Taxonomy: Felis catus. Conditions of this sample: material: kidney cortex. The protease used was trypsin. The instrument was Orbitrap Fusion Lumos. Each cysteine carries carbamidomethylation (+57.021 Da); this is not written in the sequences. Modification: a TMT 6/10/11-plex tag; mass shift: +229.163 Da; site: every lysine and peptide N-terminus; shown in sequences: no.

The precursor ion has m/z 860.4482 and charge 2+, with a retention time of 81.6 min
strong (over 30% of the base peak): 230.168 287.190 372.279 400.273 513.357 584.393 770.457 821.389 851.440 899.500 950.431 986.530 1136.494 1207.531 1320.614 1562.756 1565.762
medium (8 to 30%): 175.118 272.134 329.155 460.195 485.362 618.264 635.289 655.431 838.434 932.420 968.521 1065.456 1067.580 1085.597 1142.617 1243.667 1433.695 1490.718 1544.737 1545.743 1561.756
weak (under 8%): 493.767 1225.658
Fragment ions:
ion	m/z
y1+	175.118
y6+	635.289
y8+	821.389
y9+	950.431
y10+	1065.456
y11+	1136.494
y12+	1207.531
y13+	1320.614
y14+	1433.695
b1+	287.190
b2+	400.273
b3+	513.357
b4+	584.393
b5+	655.431
b6+	770.457
b7+	899.500
b8+	986.530
b9+	1085.597
b10+	1142.617
b11+	1243.667
y2-NH3+	272.134
y3-NH3+	329.155
y4-NH3+	460.195
y6-NH3+	618.264
y9-H2O+	932.420
b8-H2O+	968.521
b9-H2O+	1067.580
b11-H2O+	1225.658
a2+	372.279
a3+	485.362
p-H2O++	851.440
whole tag	230.168
Suggested sequence: GILAADESVGTMGNR
Conf.: near certain, 99%
Mods: only the fixed ones
Formula: C68[13C]4H123N20[15N]O25S
Theoretical neutral mass: 1718.8824 Da
Precursor error: -0.3 ppm
Share of listed intensity explained: 85%
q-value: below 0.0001
Species: Felis catus
Order not fixed by the main ion series: M12-N14